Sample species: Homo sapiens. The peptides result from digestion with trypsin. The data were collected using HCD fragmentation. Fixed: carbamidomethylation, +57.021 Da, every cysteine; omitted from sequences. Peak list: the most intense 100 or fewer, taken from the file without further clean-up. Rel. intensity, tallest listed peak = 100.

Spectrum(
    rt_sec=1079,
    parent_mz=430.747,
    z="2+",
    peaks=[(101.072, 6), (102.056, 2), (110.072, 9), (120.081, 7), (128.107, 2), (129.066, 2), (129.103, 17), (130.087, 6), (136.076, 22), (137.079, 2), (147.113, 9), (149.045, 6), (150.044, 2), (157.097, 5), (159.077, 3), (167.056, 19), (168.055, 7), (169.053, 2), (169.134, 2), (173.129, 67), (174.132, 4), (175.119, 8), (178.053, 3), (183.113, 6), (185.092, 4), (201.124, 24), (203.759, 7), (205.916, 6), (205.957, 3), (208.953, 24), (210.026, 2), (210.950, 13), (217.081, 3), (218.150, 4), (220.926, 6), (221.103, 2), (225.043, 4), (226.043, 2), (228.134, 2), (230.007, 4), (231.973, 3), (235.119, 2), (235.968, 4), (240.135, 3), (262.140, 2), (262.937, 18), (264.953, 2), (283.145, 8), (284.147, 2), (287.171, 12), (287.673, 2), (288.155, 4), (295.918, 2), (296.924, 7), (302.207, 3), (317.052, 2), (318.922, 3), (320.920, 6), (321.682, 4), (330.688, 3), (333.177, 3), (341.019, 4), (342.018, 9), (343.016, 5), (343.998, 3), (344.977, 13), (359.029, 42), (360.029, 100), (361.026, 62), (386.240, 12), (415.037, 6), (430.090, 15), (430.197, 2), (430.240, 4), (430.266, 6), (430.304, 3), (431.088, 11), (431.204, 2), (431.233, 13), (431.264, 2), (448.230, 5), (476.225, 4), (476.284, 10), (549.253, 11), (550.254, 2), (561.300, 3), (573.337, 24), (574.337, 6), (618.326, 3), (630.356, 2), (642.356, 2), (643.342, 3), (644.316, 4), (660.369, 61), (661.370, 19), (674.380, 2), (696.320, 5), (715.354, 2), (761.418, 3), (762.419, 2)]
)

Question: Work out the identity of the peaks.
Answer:
m/z 175.119: y(1) +R
m/z 476.284: y(4) +STI
m/z 573.337: y(5) +P
m/z 287.171: y(5) 2+
m/z 660.369: y(6) +S
m/z 330.688: y(6) 2+
m/z 201.124: b(2) +TV
m/z 288.155: b(3) +S
m/z 642.356: y(6)-H2O
m/z 643.342: y(6)-NH3
m/z 321.682: y(6)-H2O 2+
m/z 183.113: b(2)-H2O
m/z 173.129: a(2)
m/z 174.132: a(2) M+1
m/z 287.673: y(5) 2+ M+1
m/z 574.337: y(5) M+1
m/z 661.370: y(6) M+1

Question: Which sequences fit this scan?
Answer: TVSPSTIR
Estimated probability: 99%

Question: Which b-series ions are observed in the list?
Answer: b2 and b3.

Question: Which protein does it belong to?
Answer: Deubiquitinating protein VCPIP1 (VCPIP1, Q96JH7), residues 745 to 752.